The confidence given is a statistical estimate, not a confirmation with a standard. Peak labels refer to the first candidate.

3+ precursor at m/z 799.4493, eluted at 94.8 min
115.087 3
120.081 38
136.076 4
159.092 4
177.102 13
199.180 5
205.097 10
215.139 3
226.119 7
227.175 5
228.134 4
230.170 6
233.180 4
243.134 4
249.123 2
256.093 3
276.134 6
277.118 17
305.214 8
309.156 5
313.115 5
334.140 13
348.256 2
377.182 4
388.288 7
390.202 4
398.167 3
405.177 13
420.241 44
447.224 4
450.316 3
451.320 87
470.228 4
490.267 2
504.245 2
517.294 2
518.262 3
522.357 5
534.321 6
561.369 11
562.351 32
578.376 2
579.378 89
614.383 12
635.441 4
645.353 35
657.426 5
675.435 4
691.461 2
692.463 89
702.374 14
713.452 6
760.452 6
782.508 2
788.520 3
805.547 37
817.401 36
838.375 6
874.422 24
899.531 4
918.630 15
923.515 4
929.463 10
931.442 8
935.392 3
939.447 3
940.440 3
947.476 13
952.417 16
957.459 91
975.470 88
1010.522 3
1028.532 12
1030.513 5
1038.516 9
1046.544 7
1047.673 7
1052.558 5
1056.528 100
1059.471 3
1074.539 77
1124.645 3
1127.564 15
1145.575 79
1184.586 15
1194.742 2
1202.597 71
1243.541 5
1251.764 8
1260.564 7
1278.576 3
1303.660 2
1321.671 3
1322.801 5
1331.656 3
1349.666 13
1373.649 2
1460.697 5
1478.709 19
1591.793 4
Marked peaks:
451.320: y1 +K(tmtpro)
579.378: y2 +Q
692.463: y3 +L
805.547: y4 +L
918.630: y5 +L
1047.673: y6 +E
1194.742: y7 +F
1251.764: y8 +G
1322.801: y9 +A
420.241: b1 +(tmtpro)-D
517.294: b2 +P
645.353: b3 +Q
702.374: b4 +G
817.401: b5 +N(deam)
874.422: b6 +G
975.470: b7 +T
1074.539: b8 +V
1145.575: b9 +A
1202.597: b10 +G
1349.666: b11 +F
1478.709: b12 +E
1591.793: b13 +L
561.369: y2-H2O
562.351: y2-NH3
675.435: y3-NH3
788.520: y4-NH3
957.459: b7-H2O
1056.528: b8-H2O
1127.564: b9-H2O
1184.586: b10-H2O
1331.656: b11-H2O
1460.697: b12-H2O
947.476: a7
1046.544: a8
1321.671: a11
177.102: internal GF-CO
199.180: internal LL-CO
205.097: internal GF
215.139: internal EL-CO
226.119: internal PQ
227.175: internal LL
228.134: internal VAG
243.134: internal EL
249.123: internal FE-CO
276.134: internal AGF
277.118: internal FE
334.140: internal GFE
390.202: internal FEL
398.167: internal PQGN(deam)
405.177: internal AGFE
447.224: internal GFEL
120.081: Imm-F
305.214: cleaved tag
Proposed peptide: (tmtpro)-DPQGN(deam)GTVAGFELLLQK(tmtpro), secure
Mods: a TMTpro tag on the N-terminus, deamidation on N5 and a TMTpro tag on K17; Molecular formula: C95[13C]14H176N22[15N]4O33; Matched intensity: 85%; Cleavages seen: 16 of 16; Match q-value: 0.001; Protein match: Growth arrest-specific protein 7 (Gas7, O55148); Organism: Rattus norvegicus; Neutral mass: 2395.326 Da

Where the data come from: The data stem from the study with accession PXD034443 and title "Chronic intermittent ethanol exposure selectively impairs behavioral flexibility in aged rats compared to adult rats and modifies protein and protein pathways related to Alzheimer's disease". The sample material stems from Rattus norvegicus. The digesting enzyme was trypsin. MS used: Q Exactive HF.